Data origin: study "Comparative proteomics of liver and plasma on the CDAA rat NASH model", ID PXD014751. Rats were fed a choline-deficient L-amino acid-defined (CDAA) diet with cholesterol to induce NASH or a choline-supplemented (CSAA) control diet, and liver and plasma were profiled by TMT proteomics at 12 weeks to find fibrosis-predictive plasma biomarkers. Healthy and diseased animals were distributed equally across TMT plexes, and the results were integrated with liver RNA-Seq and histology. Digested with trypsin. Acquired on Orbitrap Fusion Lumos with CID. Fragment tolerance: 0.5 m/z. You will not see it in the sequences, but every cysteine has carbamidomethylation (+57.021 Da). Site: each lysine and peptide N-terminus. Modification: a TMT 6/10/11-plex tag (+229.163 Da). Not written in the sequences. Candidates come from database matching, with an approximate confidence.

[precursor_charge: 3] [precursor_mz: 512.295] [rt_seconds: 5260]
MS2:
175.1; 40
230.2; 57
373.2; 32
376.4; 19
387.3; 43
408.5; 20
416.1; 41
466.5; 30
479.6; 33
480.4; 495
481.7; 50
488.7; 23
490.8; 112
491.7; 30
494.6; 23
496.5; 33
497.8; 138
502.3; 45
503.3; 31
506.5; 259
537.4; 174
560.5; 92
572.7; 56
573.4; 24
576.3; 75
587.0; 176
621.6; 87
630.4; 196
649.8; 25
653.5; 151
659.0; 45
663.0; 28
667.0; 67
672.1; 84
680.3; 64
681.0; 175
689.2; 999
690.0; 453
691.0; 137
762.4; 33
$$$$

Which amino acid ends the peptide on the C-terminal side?
Arginine [R].

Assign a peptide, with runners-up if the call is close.
1) WKGENVSTR | high

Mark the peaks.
{"y1": 175.1, "y5": 576.3, "y7": 762.4, "y8^2+": 560.5, "b2^2+": 387.3, "b4^2+": 480.4, "b5^2+": 537.4, "b6^2+": 587.0, "b7^2+": 630.4, "b8^2+": 681.0, "b7-H2O^2+": 621.6, "b8-H2O^2+": 672.1, "parent-H2O^3+": 506.5}

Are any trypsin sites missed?
1 found, after K2.